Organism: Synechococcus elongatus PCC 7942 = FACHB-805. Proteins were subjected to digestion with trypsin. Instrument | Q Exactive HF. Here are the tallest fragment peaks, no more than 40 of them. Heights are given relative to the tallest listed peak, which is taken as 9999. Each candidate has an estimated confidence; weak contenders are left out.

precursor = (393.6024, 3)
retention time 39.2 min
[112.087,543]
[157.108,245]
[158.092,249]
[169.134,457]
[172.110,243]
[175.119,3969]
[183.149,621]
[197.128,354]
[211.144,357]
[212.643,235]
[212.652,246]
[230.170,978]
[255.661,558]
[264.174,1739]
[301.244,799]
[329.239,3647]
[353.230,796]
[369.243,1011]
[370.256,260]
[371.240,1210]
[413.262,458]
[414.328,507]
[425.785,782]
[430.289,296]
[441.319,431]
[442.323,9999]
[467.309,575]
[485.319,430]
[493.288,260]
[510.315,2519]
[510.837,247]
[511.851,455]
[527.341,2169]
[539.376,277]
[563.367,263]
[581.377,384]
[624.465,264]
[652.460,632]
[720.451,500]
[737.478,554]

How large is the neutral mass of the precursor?
Taking the proton mass 1.00728 off the m/z and then multiplying by 3 gives 1177.785 Da.

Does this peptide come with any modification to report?
Yes, it is modified: a TMT 6/10/11-plex tag on the N-terminus.

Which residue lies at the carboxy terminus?
Arginine (R)

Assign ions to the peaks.
y1 +R at 175.12; y3 +VR at 430.29; y4 +P at 527.34; y4^2+ at 264.17; y6 +PL at 737.48; y6^2+ at 369.24; y7^2+ +L at 425.79; b1 +[TMT6plex]-V at 329.24; b2 +L at 442.32; b3 +P at 539.38; b4 +L at 652.46; y1-18 at 157.11; y1-17 at 158.09; y3-17 at 413.26; y4-17 at 510.32; y4-17^2+ at 255.66; y6-17 at 720.45; a1 at 301.24; a2 at 414.33; a4 at 624.47; int PV-28 at 169.13; int LP-28 at 183.15; int PV at 197.13; int LP at 211.14; int PVR at 353.23; int PLPVR at 563.37; imm. R-17 at 112.09; cleaved tag at 230.17

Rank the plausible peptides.
1) [TMT6plex]-VLPLPVRR (0.99)

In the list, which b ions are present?
b1, b2, b3 and b4.